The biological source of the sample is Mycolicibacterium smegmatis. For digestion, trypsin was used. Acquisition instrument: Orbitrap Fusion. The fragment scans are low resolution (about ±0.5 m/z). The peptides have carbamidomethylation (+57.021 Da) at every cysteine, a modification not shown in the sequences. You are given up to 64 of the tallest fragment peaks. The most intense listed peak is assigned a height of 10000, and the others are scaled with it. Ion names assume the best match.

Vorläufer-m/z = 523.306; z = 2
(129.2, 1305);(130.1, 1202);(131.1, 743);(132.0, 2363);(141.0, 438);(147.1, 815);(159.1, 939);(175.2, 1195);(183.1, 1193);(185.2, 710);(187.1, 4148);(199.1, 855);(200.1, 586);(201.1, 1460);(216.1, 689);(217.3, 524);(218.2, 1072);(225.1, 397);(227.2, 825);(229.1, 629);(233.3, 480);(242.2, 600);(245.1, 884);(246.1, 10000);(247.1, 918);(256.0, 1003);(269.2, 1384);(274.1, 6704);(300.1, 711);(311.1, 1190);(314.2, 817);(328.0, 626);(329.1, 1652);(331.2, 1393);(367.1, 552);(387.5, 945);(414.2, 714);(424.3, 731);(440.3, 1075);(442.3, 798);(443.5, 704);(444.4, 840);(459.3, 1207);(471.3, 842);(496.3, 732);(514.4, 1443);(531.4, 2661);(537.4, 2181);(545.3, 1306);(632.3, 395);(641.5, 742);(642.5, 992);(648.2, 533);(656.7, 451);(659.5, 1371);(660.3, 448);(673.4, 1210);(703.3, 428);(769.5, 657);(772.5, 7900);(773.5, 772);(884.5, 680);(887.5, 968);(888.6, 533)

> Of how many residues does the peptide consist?
It has 9 residues.

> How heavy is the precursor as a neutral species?
From (m/z − 1.00728) × 2 we get 1044.597 Da.

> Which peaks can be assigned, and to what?
147.1 [y1 +K]; 218.2 [y2 +A]; 331.2 [y3 +L]; 444.4 [y4 +L]; 531.4 [y5 +S]; 659.5 [y6 +Q]; 772.5 [y7 +L]; 274.1 [b2 +SW]; 129.2 [y1-H2O]; 201.1 [y2-NH3]; 314.2 [y3-NH3]; 641.5 [y6-H2O]; 246.1 [a2]; 514.4 [precursor-H2O++]; 159.1 [imm W]; 660.3 [y6 M+1]; 773.5 [y7 M+1]

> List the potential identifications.
  SWLQSLLAK (prob. 0.99)

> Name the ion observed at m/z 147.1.
The ion y1 accounts for m/z 147.1: the last residue (K), charge 1+.

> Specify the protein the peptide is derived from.
6-phosphogluconate dehydrogenase, decarboxylating (MSMEG_0002, A0QND7), residues 211 to 219.